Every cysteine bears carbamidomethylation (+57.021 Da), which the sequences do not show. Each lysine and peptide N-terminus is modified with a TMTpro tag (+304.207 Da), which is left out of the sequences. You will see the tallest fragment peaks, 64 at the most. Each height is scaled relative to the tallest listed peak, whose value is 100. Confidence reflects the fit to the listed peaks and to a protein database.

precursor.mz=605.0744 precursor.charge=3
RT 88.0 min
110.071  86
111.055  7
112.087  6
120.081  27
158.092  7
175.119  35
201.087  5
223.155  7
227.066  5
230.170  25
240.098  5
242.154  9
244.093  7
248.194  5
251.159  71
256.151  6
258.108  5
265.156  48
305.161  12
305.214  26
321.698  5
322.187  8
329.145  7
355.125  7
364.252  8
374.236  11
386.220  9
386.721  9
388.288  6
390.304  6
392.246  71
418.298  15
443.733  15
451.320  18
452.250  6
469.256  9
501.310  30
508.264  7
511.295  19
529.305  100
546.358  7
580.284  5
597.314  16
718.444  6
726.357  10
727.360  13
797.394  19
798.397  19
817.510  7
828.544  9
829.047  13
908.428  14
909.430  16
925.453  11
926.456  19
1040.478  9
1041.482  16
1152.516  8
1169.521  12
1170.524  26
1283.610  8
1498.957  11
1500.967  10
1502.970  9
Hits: {"LQTAVLKK": "90%"}
Molecular formula: C65[13C]21H152N14[15N]6O20 | Cleavages seen: 5 of 7 | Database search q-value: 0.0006 | From protein: Caldesmon (CALD1, Q05682) | Location: 428-435 | Measured neutral mass: 1812.201 Da | Order not fixed by the main ion series: T3-A4, L6-K7
Marked peaks:
110.071  86 = unknown
111.055  7 = unknown
112.087  6 = unknown
120.081  27 = unknown
158.092  7 = unknown
175.119  35 = unknown
201.087  5 = unknown
223.155  7 = unknown
227.066  5 = unknown
230.170  25 = unknown
240.098  5 = unknown
242.154  9 = unknown
244.093  7 = unknown
248.194  5 = unknown
251.159  71 = unknown
256.151  6 = unknown
258.108  5 = unknown
265.156  48 = unknown
305.161  12 = unknown
305.214  26 = whole tag
321.698  5 = unknown
322.187  8 = unknown
329.145  7 = unknown
355.125  7 = unknown
364.252  8 = unknown
374.236  11 = unknown
386.220  9 = unknown
386.721  9 = unknown
388.288  6 = unknown
390.304  6 = a1
392.246  71 = unknown
418.298  15 = b1
443.733  15 = unknown
451.320  18 = y1
452.250  6 = unknown
469.256  9 = unknown
501.310  30 = unknown
508.264  7 = unknown
511.295  19 = unknown
529.305  100 = unknown
546.358  7 = b2
580.284  5 = unknown
597.314  16 = unknown
718.444  6 = b4
726.357  10 = unknown
727.360  13 = unknown
797.394  19 = unknown
798.397  19 = unknown
817.510  7 = b5
828.544  9 = unknown
829.047  13 = unknown
908.428  14 = unknown
909.430  16 = unknown
925.453  11 = unknown
926.456  19 = unknown
1040.478  9 = unknown
1041.482  16 = unknown
1152.516  8 = unknown
1169.521  12 = unknown
1170.524  26 = unknown
1283.610  8 = unknown
1498.957  11 = unknown
1500.967  10 = unknown
1502.970  9 = unknown

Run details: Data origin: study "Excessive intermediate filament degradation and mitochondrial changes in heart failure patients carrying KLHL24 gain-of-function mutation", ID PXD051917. The specimen is from Homo sapiens. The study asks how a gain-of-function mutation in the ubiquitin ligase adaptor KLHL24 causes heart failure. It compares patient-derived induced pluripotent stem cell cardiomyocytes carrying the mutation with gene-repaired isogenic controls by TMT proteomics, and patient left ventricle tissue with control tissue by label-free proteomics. Digestion was done with trypsin. Measured on Orbitrap Exploris 480 (HCD).